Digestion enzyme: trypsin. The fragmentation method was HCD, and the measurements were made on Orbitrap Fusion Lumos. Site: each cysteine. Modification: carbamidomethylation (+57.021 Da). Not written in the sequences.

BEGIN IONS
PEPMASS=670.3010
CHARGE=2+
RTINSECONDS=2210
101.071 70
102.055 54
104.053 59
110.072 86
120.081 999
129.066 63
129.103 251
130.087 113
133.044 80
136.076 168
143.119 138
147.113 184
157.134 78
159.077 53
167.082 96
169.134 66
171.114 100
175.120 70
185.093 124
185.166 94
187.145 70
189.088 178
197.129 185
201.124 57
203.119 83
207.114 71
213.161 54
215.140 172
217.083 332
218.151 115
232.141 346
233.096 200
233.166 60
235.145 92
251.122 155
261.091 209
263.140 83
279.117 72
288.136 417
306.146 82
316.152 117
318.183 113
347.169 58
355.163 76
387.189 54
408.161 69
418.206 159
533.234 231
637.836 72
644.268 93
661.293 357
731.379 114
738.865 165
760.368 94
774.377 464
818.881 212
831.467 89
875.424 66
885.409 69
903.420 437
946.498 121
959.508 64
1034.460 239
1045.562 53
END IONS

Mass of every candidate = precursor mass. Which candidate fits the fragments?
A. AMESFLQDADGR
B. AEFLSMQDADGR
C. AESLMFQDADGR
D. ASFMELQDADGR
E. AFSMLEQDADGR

Option D, ASFMELQDADGR.

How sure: very strong
Annotation: 101.07 is imm(Q); 102.06 is imm(E); 104.05 is imm(M); 120.08 is imm(F); 159.08 is b2; 175.12 is y1; 232.14 is y2; 233.10 is int ME-28; 251.12 is int FM-28; 261.09 is int ME; 279.12 is int FM; 288.14 is b3-18; 306.15 is b3; 347.17 is y3; 408.16 is int FME; 418.21 is y4; 533.23 is y5; 644.27 is y6-17; 661.29 is y6; 774.38 is y7; 885.41 is y8-18; 903.42 is y8; 1034.46 is y9